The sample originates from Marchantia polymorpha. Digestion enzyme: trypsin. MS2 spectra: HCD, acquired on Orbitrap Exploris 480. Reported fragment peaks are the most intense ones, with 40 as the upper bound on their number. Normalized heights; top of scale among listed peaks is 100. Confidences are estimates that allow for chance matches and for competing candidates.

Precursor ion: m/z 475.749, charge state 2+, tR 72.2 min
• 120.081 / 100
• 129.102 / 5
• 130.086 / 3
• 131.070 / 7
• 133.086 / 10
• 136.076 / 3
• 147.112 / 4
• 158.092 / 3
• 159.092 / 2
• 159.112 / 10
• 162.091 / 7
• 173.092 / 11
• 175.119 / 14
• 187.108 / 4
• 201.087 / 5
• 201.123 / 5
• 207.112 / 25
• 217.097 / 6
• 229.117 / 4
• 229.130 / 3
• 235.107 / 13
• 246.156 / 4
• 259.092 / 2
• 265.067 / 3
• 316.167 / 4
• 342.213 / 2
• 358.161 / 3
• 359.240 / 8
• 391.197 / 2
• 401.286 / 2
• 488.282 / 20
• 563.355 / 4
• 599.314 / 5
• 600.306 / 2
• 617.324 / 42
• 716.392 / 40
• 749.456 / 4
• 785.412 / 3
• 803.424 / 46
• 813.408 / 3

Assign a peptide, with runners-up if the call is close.
FSVEELAR
ID confidence: confident, 99%

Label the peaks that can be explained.
175.119: y1; 246.156: y2; 359.240: y3; 488.282: y4; 617.324: y5; 716.392: y6; 803.424: y7; 235.107: b2; 158.092: y1-NH3; 229.130: y2-NH3; 342.213: y3-NH3; 599.314: y5-H2O; 785.412: y7-H2O; 217.097: b2-H2O; 316.167: b3-H2O; 207.112: a2; 159.112: int(SV-CO); 187.108: int(SV); 201.123: int(VE-CO); 229.117: int(VE); 259.092: int(EE); 358.161: int(VEE); 120.081: imm(F)

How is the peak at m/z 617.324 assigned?
For m/z 617.324, the assignment is y5: the last 5 residues (EELAR), charge 1+.

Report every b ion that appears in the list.
b2.

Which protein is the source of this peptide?
non-specific serine/threonine protein kinase (Mp_3g15720, A0AAF6B169), residues 488 to 495 (not unique: other genes encoding it, 1).